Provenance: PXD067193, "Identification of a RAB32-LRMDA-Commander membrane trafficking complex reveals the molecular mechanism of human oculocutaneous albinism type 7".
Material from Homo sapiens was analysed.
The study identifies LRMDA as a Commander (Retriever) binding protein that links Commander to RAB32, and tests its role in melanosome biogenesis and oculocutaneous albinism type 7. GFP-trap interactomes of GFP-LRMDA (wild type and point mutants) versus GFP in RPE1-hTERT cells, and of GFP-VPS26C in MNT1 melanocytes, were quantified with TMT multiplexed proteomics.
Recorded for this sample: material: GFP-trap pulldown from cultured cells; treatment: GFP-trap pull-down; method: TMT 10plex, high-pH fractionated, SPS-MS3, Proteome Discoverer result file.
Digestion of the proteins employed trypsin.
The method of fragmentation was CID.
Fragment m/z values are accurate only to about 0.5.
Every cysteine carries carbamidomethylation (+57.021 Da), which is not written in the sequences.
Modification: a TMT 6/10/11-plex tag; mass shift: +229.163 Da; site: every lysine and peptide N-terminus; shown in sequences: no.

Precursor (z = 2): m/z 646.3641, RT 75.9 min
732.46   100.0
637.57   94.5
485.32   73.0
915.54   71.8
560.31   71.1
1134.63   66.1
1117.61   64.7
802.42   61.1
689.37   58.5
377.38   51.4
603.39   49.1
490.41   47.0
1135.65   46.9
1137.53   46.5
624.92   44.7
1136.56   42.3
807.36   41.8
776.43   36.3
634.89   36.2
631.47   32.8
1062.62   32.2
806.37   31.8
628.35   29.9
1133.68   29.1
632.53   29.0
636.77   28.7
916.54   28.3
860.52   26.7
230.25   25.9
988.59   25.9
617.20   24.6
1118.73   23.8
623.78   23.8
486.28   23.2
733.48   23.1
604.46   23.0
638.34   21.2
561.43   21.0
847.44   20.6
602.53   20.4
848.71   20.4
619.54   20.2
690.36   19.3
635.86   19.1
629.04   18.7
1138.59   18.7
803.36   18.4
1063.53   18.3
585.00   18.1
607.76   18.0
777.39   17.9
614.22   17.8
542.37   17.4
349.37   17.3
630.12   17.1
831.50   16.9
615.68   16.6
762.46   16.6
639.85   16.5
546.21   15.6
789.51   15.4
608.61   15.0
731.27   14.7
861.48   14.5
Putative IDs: {"FILEQQER": "secure"}
PTMs: only the fixed ones
Elemental formula: C55[13C]4H95N14[15N]O17
Theoretical neutral mass: 1290.7135 Da
Bond coverage: 7 of 7
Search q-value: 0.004
Source protein: Hyaluronan mediated motility receptor (HMMR, O75330)
Precursor neutral mass: 1290.714 Da
Order not fixed by the main ion series: none
Fragment matches: 732.46 is b4 | 637.57 is prec-18^2 | 915.54 is y7 | 560.31 is y4 | 1117.61 is b7 | 802.42 is y6 | 689.37 is y5 | 377.38 is b1 | 603.39 is b3 | 490.41 is b2 | 916.54 is y7+i | 860.52 is b5 | 988.59 is b6 | 1118.73 is b7+i | 733.48 is b4+i | 604.46 is b3+i | 561.43 is y4+i | 690.36 is y5+i | 803.36 is y6+i | 349.37 is a1 | 861.48 is b5+i